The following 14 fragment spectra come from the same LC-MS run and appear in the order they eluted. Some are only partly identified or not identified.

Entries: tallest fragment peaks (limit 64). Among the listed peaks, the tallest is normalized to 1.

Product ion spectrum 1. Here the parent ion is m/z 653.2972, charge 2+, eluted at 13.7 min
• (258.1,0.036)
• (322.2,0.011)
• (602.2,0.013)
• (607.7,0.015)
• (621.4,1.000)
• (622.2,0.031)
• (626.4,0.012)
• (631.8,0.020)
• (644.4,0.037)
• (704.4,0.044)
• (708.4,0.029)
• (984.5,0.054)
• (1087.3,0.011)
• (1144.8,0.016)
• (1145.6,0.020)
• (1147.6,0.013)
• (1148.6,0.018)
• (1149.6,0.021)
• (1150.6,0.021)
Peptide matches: {"[TMTpro]-C[Carbamidomethyl]NEFEM[Oxidation]R": "probable, 90%"}
Labelled peaks: b5 at 984.5 | parent-H2O^2+ at 644.4 | b3 at 708.4 | y2 at 322.2

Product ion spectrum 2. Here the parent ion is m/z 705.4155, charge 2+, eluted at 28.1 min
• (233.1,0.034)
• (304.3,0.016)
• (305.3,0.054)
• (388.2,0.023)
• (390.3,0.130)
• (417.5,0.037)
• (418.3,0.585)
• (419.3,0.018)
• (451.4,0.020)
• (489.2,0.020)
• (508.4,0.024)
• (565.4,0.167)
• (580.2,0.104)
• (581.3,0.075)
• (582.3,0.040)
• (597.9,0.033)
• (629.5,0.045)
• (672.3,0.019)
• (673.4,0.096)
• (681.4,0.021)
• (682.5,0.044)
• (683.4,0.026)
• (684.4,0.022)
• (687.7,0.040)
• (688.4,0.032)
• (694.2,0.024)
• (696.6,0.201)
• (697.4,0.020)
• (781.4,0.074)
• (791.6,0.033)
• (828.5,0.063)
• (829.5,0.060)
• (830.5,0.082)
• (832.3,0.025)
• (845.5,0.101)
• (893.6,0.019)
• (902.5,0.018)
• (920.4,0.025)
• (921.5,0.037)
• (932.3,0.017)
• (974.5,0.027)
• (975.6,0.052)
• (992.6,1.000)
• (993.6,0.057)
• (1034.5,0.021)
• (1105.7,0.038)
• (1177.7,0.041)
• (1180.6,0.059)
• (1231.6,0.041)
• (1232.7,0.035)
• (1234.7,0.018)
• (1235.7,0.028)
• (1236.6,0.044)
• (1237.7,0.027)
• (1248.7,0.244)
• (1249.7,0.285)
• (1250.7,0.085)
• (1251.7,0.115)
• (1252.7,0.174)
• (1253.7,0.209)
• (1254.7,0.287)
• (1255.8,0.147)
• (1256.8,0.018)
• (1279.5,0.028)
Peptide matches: {"[TMTpro]-LPNSEGGK[TMTpro]": "confident, 99%"}
Labelled peaks: y7 at 992.6 | b1 at 418.3 | parent-H2O^2+ at 696.6 | y3 at 565.4 | a1 at 390.3 | b5 at 845.5 | y5 at 781.4 | b5-NH3 at 828.5 | y7 isotope at 993.6 | y7-NH3 at 975.6 | b3 at 629.5 | y7-H2O at 974.5 | y2 at 508.4 | y1 at 451.4 | b1 isotope at 419.3 | b6 at 902.5

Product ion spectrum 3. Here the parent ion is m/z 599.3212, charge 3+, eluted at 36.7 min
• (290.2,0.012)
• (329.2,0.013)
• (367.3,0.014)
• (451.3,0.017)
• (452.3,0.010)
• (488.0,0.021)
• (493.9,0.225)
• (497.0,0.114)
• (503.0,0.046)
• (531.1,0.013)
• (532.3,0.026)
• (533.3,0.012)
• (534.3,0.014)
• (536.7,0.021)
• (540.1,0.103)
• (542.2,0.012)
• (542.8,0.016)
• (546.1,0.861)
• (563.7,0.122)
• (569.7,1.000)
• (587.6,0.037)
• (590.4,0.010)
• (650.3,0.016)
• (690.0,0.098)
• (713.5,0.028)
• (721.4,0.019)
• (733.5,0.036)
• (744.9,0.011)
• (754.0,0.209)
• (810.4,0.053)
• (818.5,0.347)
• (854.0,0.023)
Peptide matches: {"[TMTpro]-LDAEPRPPPTQEAA": "confident, 99%"}
Labelled peaks: b12^2+ at 818.5 | b6^2+ at 493.9 | b11^2+ at 754.0 | y13^2+ or b10^2+ at 690.0 | y8 at 810.4 | b4 at 733.5 | y7 at 713.5 | y10^2+ at 532.3 | b13^2+ at 854.0

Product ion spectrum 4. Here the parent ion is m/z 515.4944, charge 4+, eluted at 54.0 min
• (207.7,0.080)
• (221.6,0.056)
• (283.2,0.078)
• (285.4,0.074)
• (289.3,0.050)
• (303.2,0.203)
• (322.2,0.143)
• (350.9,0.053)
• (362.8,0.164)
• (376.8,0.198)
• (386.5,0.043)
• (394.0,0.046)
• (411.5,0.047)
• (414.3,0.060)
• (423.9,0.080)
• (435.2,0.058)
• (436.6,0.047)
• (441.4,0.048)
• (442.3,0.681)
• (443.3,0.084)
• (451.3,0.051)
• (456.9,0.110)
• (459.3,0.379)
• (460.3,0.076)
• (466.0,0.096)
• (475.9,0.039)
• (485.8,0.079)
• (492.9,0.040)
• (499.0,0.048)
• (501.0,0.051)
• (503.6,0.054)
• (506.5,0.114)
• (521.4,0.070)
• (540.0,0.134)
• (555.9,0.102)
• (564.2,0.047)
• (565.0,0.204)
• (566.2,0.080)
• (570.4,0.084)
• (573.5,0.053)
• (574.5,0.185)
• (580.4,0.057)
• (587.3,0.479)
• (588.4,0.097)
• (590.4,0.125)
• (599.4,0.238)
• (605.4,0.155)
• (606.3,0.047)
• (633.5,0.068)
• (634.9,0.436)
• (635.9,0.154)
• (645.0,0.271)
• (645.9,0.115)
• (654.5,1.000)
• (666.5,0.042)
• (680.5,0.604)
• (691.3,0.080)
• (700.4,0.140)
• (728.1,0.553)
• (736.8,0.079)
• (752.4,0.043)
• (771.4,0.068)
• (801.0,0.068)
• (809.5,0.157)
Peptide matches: {"[TMTpro]-HYFC[Carbamidomethyl]ESC[Carbamidomethyl]ALQHFR": "confident, 99%"}
Labelled peaks: y10^2+ at 654.5 | b1 at 442.3 | b8^2+ at 680.5 | y11^2+ at 728.1 | y4 at 587.3 | y3 at 459.3 | b7^2+ at 645.0 | b6^2+ at 565.0 | b2^2+ at 303.2 | b3^2+ at 376.8 | y9^2+ at 574.5 | y12^2+ at 809.5 | b2 at 605.4 | y2 at 322.2 | y5 at 700.4 | y12^3+ at 540.0 | b4^2+ at 456.9 | b6-H2O^2+ at 555.9 | y4 isotope at 588.4 | b1 isotope at 443.3 | y3 isotope at 460.3 | y6 at 771.4 | a1 at 414.3 | b2 isotope at 606.3 | b3 at 752.4

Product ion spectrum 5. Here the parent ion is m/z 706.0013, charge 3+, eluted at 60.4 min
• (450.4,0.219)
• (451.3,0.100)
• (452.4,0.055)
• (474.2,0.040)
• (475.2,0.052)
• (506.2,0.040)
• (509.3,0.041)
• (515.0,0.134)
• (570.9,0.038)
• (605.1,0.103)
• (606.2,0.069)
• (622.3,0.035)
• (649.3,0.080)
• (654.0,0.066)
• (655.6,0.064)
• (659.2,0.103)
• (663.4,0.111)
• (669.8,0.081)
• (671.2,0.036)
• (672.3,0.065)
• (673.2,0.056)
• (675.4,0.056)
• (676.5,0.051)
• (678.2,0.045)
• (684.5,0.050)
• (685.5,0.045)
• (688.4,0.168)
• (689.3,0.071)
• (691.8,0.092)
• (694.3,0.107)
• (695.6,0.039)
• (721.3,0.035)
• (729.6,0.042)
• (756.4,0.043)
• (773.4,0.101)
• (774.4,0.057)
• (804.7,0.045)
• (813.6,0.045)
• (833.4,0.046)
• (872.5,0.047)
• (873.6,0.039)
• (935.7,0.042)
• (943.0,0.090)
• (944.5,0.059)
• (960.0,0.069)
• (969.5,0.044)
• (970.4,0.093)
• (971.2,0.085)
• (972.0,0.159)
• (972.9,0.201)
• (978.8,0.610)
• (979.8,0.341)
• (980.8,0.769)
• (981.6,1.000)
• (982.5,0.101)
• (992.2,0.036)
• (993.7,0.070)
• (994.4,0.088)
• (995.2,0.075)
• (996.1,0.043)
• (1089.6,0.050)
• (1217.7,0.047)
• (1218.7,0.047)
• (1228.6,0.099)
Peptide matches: {"[TMTpro]-FGYTVSEENYMC[Carbamidomethyl]RR": "probable, 90%"}
Labelled peaks: y6^2+ at 450.4 | y7^2+ at 515.0 | y10-H2O^2+ at 663.4 | b4 at 773.4 | b4 isotope at 774.4 | b8 at 1217.7 | b5 at 872.5 | b2 at 509.3 | y4 at 622.3

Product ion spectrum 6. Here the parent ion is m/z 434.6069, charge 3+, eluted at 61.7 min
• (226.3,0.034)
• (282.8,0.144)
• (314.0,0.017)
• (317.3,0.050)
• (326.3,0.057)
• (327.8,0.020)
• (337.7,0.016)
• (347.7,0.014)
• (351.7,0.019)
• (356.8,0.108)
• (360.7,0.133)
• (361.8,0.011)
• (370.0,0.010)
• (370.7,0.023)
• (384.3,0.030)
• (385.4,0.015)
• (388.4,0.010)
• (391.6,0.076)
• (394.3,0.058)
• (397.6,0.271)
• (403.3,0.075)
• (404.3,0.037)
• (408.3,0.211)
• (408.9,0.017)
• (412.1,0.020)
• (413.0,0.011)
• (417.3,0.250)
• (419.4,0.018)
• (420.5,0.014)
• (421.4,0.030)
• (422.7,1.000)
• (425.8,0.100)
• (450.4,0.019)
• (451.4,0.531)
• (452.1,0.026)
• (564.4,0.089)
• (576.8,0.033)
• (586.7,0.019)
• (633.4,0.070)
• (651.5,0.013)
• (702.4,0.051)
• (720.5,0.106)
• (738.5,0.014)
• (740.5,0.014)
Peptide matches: {"[TMTpro]-FAGASIK[TMTpro]": "confident, 98%"}
Labelled peaks: y1 at 451.4 | y2^2+ at 282.8 | b5-H2O^2+ at 360.7 | b5-H2O at 720.5 | y6^2+ at 425.8 | y2 at 564.4 | y1^2+ at 226.3

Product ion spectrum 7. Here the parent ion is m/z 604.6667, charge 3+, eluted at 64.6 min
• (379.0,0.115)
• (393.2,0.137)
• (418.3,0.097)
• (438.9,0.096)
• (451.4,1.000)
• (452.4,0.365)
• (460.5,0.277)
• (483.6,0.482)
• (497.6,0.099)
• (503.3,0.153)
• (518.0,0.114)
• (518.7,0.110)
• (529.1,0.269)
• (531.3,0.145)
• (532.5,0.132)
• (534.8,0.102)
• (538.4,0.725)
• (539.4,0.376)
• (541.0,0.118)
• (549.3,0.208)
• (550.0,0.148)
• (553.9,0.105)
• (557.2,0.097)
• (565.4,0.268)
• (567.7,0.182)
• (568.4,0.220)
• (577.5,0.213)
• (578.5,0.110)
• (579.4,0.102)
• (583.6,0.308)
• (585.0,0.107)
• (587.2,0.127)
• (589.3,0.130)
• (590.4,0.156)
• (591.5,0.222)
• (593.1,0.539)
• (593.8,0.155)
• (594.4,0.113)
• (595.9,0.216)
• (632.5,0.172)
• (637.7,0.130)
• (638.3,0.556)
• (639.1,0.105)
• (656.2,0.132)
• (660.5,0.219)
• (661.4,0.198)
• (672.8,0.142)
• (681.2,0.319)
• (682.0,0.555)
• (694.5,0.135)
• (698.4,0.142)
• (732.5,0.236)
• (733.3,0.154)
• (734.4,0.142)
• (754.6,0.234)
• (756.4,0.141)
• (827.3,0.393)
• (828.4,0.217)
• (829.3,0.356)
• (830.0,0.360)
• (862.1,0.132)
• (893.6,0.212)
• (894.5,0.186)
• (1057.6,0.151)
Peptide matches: {"[TMTpro]-ILTTC[Carbamidomethyl]YM[Oxidation]ASK[TMTpro]": "confident, 99%"}
Labelled peaks: y1 at 451.4 | y2 at 538.4 | b8^2+ at 638.3 | y1 isotope at 452.4 | b9^2+ at 681.2 | y5^2+ at 460.5 | b6^2+ at 529.1 | b5 at 893.6 | b3 at 632.5 | b2 or y6-H2O^2+ at 531.3 | y4 at 756.4 | b1 at 418.3

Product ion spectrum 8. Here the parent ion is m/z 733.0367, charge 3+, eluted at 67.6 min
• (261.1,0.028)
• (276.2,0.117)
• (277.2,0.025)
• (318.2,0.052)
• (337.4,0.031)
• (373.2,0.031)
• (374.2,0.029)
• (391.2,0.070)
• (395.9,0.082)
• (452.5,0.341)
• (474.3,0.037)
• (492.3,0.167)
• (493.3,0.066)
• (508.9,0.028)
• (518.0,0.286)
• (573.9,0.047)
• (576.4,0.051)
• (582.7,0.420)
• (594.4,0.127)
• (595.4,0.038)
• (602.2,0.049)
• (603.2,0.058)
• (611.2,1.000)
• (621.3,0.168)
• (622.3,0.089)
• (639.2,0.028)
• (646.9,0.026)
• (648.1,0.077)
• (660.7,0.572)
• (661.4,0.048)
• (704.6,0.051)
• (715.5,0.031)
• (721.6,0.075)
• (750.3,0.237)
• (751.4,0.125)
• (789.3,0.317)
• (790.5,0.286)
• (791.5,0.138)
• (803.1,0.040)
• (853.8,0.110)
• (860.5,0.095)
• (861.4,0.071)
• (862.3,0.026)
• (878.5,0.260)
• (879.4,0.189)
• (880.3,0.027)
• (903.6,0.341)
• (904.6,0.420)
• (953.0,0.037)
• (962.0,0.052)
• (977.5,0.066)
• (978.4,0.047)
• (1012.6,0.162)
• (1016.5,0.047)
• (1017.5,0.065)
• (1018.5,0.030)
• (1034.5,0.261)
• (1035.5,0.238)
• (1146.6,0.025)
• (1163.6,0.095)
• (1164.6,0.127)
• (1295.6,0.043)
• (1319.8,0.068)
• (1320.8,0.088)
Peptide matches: {"[TMTpro]-TSTPVIMEGVQEETDTR": "confident, 99%"}
Labelled peaks: b9^2+ at 611.2 | b10^2+ at 660.7 | b8^2+ or y10^2+ at 582.7 | b6^2+ at 452.5 | b6 at 903.6 | b12^2+ at 789.3 | y9^2+ or b7^2+ at 518.0 | y9 at 1034.5 | y7 at 878.5 | y6 at 750.3 | y7 isotope at 879.4 | y5 at 621.3 | y4 at 492.3 | b3 at 594.4 | y6 isotope at 751.4 | y2 at 276.2 | b13^2+ at 853.8 | b8 or y10 at 1163.6 | y7-H2O at 860.5 | y5 isotope at 622.3 | b5^2+ at 395.9 | y3 at 391.2 | b10 at 1319.8 | y8 at 977.5 | b3-H2O at 576.4 | y12^2+ at 704.6 | y8 isotope at 978.4 | b3 isotope at 595.4 | y4-H2O at 474.3 | b11-H2O^2+ at 715.5 | y3-H2O at 373.2

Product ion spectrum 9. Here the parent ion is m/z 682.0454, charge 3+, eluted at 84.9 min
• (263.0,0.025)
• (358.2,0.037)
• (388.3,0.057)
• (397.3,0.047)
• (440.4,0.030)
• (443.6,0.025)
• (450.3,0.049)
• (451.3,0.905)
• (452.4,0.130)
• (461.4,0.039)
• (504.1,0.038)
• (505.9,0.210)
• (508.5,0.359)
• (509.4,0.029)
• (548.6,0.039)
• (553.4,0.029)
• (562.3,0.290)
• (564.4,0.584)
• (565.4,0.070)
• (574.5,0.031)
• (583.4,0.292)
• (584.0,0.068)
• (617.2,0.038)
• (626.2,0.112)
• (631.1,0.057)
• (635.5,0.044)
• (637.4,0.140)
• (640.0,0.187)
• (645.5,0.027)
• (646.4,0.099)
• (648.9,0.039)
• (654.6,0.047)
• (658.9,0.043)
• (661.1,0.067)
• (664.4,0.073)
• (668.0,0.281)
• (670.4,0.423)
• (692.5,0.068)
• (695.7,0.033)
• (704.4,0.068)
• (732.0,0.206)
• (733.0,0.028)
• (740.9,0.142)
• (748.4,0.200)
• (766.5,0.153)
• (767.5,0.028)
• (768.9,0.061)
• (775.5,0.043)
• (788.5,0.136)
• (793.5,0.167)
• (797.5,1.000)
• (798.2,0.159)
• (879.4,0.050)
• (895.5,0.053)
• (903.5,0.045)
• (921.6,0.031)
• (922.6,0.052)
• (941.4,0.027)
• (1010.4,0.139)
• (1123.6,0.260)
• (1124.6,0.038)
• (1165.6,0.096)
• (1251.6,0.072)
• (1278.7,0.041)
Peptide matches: {"[TMTpro]-DNTIM[Oxidation]DLQTQLK[TMTpro]": "confident, 99%"}
Labelled peaks: b11^2+ at 797.5 | y1 at 451.3 | y2 at 564.4 | b7^2+ at 562.3 | b9-H2O^2+ at 668.0 | b7 at 1123.6 | b6^2+ at 505.9 | b10-H2O^2+ at 732.0 | b4 at 748.4 | y8-H2O^2+ at 640.0 | y4 at 793.5 | b10^2+ at 740.9 | b6 at 1010.4 | b11-H2O^2+ at 788.5 | y1 isotope at 452.4 | b8^2+ at 626.2 | b8 at 1251.6 | y2 isotope at 565.4 | y3 at 692.5 | b5 at 895.5 | y4^2+ at 397.3 | y5-H2O at 903.5 | y4-H2O at 775.5 | y8-H2O at 1278.7 | y5^2+ at 461.4 | y8^2+ at 648.9 | b7 isotope at 1124.6 | y5 at 921.6

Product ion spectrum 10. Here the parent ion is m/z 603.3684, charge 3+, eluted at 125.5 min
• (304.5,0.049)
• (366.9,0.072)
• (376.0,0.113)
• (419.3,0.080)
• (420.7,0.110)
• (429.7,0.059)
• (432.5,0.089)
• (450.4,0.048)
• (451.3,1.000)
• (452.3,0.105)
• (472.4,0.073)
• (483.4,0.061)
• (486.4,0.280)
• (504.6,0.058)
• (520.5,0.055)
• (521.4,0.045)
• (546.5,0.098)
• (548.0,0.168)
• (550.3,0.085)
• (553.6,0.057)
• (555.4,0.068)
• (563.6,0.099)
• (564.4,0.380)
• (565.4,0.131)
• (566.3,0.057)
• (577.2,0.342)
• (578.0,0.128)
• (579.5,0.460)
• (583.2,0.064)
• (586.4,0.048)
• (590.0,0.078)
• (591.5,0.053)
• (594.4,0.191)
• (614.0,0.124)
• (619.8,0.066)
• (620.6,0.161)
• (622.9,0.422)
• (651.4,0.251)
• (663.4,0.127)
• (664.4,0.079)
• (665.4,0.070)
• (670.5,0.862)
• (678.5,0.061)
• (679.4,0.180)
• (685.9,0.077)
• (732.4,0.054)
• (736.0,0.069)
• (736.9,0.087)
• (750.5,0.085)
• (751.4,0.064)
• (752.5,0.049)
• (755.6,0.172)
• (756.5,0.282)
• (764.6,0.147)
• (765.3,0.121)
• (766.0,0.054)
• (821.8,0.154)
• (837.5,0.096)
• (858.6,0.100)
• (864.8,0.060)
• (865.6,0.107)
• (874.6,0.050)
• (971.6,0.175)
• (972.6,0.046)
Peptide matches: {"[TMTpro]-QLPGSAIWSIK[TMTpro]": "confident, 99%"}
Labelled peaks: y1 at 451.3 | b10-H2O^2+ at 670.5 | b8^2+ at 579.5 | b9^2+ at 622.9 | y2 at 564.4 | b7^2+ at 486.4 | y3 at 651.4 | b10^2+ or y10-H2O^2+ at 679.4 | b7 at 971.6 | y2 isotope at 565.4 | b9-H2O^2+ at 614.0 | b6-H2O^2+ at 420.7 | y1 isotope at 452.3 | b6 at 858.6 | y4 at 837.5 | y4^2+ at 419.3 | b7 isotope at 972.6

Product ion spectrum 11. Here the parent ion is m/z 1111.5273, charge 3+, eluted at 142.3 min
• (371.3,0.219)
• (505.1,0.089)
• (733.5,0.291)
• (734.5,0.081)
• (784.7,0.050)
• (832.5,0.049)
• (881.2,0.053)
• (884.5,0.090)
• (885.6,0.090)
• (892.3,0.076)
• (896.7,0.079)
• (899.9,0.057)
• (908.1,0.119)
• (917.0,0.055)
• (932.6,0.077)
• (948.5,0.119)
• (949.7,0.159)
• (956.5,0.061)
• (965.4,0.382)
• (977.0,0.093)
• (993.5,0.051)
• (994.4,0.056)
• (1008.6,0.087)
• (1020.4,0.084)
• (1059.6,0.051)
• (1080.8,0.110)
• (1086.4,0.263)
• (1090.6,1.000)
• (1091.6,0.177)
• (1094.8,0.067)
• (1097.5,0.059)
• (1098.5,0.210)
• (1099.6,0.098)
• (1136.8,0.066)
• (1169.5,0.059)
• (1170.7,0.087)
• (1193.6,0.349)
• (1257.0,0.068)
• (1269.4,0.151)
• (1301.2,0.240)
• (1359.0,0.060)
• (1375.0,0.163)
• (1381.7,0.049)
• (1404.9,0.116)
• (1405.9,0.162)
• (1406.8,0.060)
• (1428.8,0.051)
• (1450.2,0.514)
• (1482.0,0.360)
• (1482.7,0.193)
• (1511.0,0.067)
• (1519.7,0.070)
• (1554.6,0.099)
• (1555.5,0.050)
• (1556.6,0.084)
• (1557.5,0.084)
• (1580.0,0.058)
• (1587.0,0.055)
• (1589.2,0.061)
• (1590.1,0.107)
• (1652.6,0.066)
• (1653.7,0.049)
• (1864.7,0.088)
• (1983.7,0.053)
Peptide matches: {"[TMTpro]-AEIDYSDAPDEFRDPLMDTLM[Oxidation]TDPVR": "likely, 75%", "[TMTpro]-AEIDYSDAPDEFRDPLM[Oxidation]DTLMTDPVR": "unlikely, 20%"}
Labelled peaks for the leading candidate: b14^2+ at 965.4 | b23^2+ at 1482.0 | b4 at 733.5 | y3 at 371.3 | b7 at 1098.5 | a11 at 1482.7 | y24-H2O^2+ at 1405.9 | y8 at 948.5 | y12 at 1404.9 | b7 isotope at 1099.6 | b2 at 505.1 | b5 at 896.7 | y13 at 1519.7 | b11 at 1511.0 | b8 at 1169.5 | b25^2+ at 1580.0 | b10 at 1381.7

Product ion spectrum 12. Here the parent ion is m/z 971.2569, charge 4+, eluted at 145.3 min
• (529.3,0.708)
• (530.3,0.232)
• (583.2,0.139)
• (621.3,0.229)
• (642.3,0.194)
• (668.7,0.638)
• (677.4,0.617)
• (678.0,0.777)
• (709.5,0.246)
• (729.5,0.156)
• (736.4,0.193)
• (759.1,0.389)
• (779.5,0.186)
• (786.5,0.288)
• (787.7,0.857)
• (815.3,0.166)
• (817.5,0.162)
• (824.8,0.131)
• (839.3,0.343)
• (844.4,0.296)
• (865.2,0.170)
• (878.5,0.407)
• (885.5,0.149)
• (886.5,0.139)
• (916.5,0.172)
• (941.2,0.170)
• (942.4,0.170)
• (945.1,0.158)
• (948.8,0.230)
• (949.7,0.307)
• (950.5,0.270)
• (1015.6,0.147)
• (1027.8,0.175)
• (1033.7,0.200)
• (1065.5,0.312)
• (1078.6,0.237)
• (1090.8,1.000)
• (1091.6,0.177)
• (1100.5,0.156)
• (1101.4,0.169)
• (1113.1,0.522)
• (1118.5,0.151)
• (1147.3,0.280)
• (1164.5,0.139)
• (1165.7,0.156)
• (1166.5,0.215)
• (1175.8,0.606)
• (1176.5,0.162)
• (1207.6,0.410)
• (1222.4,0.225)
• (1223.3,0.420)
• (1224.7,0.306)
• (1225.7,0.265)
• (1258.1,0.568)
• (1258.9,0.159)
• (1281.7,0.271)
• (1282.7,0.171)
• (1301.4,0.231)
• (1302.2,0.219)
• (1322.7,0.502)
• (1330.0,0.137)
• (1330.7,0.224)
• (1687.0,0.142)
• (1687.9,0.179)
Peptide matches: {"[TMTpro]-VWAAPDRGPVPSTSGISSEMLASGPIEVGSLPAGER": "probable, 90%"}
Labelled peaks: y5 at 529.3 | b10^2+ at 677.4 | b22^2+ at 1258.1 | y12-NH3 or y25-H2O^2+ at 1207.6 | y12 at 1224.7 | y8 at 786.5 | y13 at 1281.7 | y12 isotope at 1225.7 | y5 isotope at 530.3 | b23^2+ at 1301.4 | b16^2+ at 948.8 | b21^2+ at 1222.4 | y6 at 642.3 | a6 at 916.5 | y13 isotope at 1282.7 | y7 at 729.5 | b7 or b19^2+ at 1100.5 | b20^2+ at 1165.7 | y9 at 885.5 | b24^2+ at 1330.0

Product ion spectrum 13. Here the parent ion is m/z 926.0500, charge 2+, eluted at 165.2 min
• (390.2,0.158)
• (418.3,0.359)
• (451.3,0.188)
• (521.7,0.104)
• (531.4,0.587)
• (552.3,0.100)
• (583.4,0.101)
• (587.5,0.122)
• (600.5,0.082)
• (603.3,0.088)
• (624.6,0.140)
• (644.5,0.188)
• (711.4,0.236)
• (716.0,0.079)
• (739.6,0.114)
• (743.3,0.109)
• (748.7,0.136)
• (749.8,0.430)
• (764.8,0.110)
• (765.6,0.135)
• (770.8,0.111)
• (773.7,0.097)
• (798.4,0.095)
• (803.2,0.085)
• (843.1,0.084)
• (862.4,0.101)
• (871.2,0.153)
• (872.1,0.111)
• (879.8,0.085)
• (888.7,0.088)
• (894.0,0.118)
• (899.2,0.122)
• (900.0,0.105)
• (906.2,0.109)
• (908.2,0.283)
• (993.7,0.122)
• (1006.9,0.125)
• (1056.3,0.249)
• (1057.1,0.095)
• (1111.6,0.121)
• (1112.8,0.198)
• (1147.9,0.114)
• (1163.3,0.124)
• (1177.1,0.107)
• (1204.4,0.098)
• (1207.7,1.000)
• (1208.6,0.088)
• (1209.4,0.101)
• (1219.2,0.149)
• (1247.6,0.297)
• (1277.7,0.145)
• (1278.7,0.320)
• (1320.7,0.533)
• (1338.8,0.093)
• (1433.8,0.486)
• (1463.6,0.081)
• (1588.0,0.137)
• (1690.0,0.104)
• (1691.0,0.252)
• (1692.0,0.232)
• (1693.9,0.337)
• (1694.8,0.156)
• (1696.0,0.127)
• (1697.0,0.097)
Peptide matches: {"[TMTpro]-LILPYSLSEAITAR": "probable, 85%"}
Labelled peaks: y11 at 1207.7 | b2 or y5 at 531.4 | y12 at 1320.7 | y13 at 1433.8 | b1 at 418.3 | b3 at 644.5 | b12-H2O at 1588.0 | y11 isotope at 1208.6

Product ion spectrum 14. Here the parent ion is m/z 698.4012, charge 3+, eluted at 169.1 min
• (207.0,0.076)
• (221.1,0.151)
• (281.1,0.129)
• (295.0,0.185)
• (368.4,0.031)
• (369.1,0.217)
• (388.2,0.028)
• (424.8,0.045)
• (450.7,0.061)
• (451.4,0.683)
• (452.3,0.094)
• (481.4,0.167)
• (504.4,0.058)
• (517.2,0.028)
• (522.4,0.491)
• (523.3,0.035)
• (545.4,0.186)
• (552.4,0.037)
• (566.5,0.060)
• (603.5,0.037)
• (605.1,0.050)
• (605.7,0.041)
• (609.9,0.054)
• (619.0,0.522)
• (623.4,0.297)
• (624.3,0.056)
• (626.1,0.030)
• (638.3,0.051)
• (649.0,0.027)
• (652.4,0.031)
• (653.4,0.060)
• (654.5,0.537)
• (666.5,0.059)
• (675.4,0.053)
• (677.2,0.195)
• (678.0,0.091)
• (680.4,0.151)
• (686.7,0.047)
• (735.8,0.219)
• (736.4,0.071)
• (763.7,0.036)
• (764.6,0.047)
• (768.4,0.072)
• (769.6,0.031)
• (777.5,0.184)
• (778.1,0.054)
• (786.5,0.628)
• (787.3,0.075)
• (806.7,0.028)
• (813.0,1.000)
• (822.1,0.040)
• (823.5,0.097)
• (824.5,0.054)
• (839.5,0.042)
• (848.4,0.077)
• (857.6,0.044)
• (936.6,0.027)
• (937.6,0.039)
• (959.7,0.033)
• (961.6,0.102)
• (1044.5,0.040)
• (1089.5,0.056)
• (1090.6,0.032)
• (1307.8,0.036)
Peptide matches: {"[TMTpro]-GFEPLIQFAYTAK[TMTpro]": "confident, 99%"}
Labelled peaks: b12-H2O^2+ at 813.0 | y1 at 451.4 | y4 at 786.5 | b9^2+ at 654.5 | b8^2+ at 619.0 | y2 at 522.4 | y3 at 623.4 | b10^2+ at 735.8 | b7^2+ at 545.4 | b11-H2O^2+ at 777.5 | b6^2+ or a2 at 481.4 | b6 at 961.6 | y1 isotope at 452.3 | b5 at 848.4 | y4 isotope at 787.3 | y4-H2O at 768.4 | y2-H2O at 504.4 | y3 isotope at 624.3 | b7 at 1089.5 | b8-H2O^2+ at 609.9 | b3 at 638.3 | y5 at 857.6 | y5-H2O at 839.5 | b12^2+ at 822.1 | b9 at 1307.8 | y2 isotope at 523.3 | b7 isotope at 1090.6 | y4-H2O isotope at 769.6

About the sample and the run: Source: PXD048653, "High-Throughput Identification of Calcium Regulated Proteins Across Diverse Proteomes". Biological source: Homo sapiens. HEK293T lysate mixed with EGTA, CaCl2, MgCl2 or both, heated 42-62 °C, soluble fraction collected; reduced, alkylated, SP3 cleanup, LysC/trypsin digestion, TMTpro labelling, fractionation; Orbitrap Eclipse LC-MS/MS. Experimental condition: strain: HEK293T; material: cell lysate, soluble fraction after heating; treatment: thermal gradient 42-62 °C (PISA); fraction: 3. Proteins were proteolysed with trypsin. For these measurements the instrument was Orbitrap Eclipse and fragmentation was done by CID. Fragment tolerance: 0.5 m/z.